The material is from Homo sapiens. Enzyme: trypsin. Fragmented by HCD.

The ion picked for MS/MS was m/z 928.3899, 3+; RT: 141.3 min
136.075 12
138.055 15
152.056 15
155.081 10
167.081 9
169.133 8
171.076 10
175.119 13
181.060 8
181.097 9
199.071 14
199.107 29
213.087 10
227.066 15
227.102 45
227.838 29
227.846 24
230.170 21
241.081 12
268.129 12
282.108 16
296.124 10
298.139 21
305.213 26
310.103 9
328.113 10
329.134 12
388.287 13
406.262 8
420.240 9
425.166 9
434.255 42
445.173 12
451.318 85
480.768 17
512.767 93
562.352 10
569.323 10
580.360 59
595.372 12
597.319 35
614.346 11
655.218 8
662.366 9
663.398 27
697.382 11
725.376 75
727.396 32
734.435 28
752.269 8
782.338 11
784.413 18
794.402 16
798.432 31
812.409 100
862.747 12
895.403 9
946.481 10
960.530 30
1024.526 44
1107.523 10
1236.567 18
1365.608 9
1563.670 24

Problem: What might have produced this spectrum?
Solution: (tmtpro)-EYQSPS(ph)EEES(ph)EPEAM(ox)EK(tmtpro), 0.95; or (tmtpro)-EYQS(ph)PSEEES(ph)EPEAM(ox)EK(tmtpro), 0.05

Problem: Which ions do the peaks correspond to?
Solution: 136.075: immonium Y, 199.107: EP-CO internal, 227.102: EP internal, 298.139: PEA internal, 305.213: intact tag, 406.262: a1, 434.255: b1, 445.173: PEAM(ox) internal, 451.318: y1, 480.768: y6-CH4SO^2, 512.767: y6^2, 562.352: y2-H2O, 569.323: a2, 580.360: y2, 597.319: b2, 663.398: y3-CH4SO, 697.382: a3, 725.376: b3, 727.396: y3, 734.435: y4-CH4SO, 784.413: a4, 794.402: b4-H2O, 798.432: y4, 812.409: b4, 960.530: y6-CH4SO, 1024.526: y6, 1107.523: b7-H3PO4, 1236.567: b8-H3PO4, 1365.608: b9-H3PO4

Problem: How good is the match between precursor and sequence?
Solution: The theoretical value, m/z 928.3895, yields a relative error of +0.4 ppm.